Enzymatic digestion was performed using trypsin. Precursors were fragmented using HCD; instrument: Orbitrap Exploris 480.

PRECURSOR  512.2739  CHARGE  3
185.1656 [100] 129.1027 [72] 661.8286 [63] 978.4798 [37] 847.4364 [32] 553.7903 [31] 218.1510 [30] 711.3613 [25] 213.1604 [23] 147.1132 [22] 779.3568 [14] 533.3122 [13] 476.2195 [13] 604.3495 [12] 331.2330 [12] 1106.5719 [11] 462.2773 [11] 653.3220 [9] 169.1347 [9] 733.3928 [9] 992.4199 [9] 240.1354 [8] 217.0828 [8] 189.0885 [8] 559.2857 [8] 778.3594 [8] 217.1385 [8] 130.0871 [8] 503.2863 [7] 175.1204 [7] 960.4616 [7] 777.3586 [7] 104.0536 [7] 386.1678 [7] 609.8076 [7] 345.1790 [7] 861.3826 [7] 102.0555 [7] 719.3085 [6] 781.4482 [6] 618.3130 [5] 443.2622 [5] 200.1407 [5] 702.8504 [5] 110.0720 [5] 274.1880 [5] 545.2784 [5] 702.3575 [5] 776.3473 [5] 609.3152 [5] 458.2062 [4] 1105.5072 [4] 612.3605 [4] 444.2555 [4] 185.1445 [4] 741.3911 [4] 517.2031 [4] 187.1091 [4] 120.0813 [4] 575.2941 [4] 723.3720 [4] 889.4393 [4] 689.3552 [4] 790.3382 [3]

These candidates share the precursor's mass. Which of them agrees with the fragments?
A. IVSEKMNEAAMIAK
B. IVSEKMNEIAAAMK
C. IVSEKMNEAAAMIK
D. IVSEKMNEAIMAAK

Option A, IVSEKMNEAAMIAK. b and y ions matched: 15 for A, 11 for B, 13 for C and 13 for D.

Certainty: confident, 99%
Peak assignments:
ion	m/z
immonium E	102.0555
immonium M	104.0536
y1-H2O	129.1027
y1-NH3	130.0871
y1	147.1132
a2	185.1656
VS internal	187.1091
SE-CO internal	189.0885
y2-H2O	200.1407
b2	213.1604
SE internal	217.0828
y2	218.1510
y3	331.2330
SEK internal	345.1790
NEAA internal	386.1678
y4	462.2773
SEKM internal	476.2195
y5	533.3122
y10-NH3^2	545.2784
y10^2	553.7903
y6	604.3495
y11^2	618.3130
y12^2	661.8286
y13-H2O^2	702.3575
y13-NH3^2	702.8504
y13^2	711.3613
y7	733.3928
y8	847.4364
y9-H2O	960.4616
y9	978.4798
y10	1106.5719